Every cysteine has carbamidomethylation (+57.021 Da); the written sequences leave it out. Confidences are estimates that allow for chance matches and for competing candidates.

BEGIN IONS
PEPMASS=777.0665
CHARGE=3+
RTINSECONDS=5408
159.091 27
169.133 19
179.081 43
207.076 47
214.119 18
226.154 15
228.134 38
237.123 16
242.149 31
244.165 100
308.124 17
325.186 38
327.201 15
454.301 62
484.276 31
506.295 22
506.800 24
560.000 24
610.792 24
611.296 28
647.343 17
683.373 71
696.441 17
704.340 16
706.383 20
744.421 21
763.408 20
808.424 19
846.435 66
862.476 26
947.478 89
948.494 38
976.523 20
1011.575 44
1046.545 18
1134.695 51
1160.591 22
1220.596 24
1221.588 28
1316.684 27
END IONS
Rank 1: [Carbamyl]-YTPVQQGPVGVNVTYGGDPIPK
Conf.: fairly high, 90%
Lower-ranked matches: none close
Modifications: carbamylation on the N-terminus; Formula: C105H161N27O33; Precursor mass error: +1.1 ppm; Share of listed intensity explained: 52%; Bonds covered: 10 of 21; Species: Homo sapiens; Order not shown by the fragments: P3-V9, G10-V11, G16-D18, P19-I20, P21-K22
Peak identities: a1 = 179.081, b1 = 207.076, int(VN) = 214.119, y2-H2O = 226.154, int(VQ) = 228.134, y2 = 244.165, b2 = 308.124, int(PVQ) = 325.186, y4 = 454.301, y7 = 683.373, y8 = 846.435, y9 = 947.478, y10 = 1046.545, y11 = 1160.591, y13 = 1316.684

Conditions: The sample is from Homo sapiens. Sample details: strain: NB4; material: cells; medium: RPMI-1640; method: label-free nanoLC-MS/MS, Q Exactive, Top10 HCD. Proteolytic enzyme: trypsin. Fragmentation method: HCD.